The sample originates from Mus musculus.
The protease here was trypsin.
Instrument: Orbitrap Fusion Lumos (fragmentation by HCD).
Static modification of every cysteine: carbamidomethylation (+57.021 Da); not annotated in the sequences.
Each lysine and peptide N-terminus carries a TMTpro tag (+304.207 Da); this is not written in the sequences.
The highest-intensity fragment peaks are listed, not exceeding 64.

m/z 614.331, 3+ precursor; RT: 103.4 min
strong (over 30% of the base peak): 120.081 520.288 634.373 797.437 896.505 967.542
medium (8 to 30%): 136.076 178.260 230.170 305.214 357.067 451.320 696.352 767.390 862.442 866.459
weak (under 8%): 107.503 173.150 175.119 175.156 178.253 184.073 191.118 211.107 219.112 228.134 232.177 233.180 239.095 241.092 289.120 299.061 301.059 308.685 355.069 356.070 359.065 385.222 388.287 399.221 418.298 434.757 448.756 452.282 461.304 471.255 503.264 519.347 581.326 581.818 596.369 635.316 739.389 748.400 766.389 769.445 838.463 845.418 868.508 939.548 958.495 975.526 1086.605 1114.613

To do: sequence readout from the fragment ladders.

Since the precursor at m/z 614.331 has charge 3+, its neutral mass is 1839.971 Da.

Stepping through the y ions from the C-terminus, beginning from water plus a proton (19.018):
y1 175.119: +156.101 = R
y 520.288: +345.169 = a gap of unknown composition
y 635.316: +115.028 = D
y 748.400: +113.084 = L/I
y 862.442: +114.042 = N
y 975.526: +113.084 = L/I
What is left from the last y ion to MH+: 865.45 = a gap of unknown composition

Beginning at a proton (1.007), read the b ions from the N-terminus:
b1 452.282: +451.275 = F with the terminal +304.21
b2 581.326: +129.044 = E
b3 696.352: +115.026 = D
b4 767.390: +71.038 = A
b5 866.459: +99.069 = V

From these steps alone: FEDAVLNLD<345.169>R. L stands for leucine or isoleucine, which have the same mass.

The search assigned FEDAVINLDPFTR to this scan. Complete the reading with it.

The gap of 345.169 is PFT, calculated 345.169.
Its calculated mass is 1839.969 Da, and the precursor gives 1839.971.

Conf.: 0.99
Matched peaks:
* 120.08 = imm. F
* 175.12 = y1
* 305.21 = cleaved tag
* 399.22 = int DAVI
* 452.28 = b1
* 503.26 = y4-NH3
* 520.29 = y4
* 581.33 = b2
* 635.32 = y5
* 696.35 = b3
* 748.40 = y6
* 767.39 = b4
* 838.46 = a5
* 845.42 = y7-NH3
* 862.44 = y7
* 866.46 = b5
* 958.50 = y8-NH3
* 975.53 = y8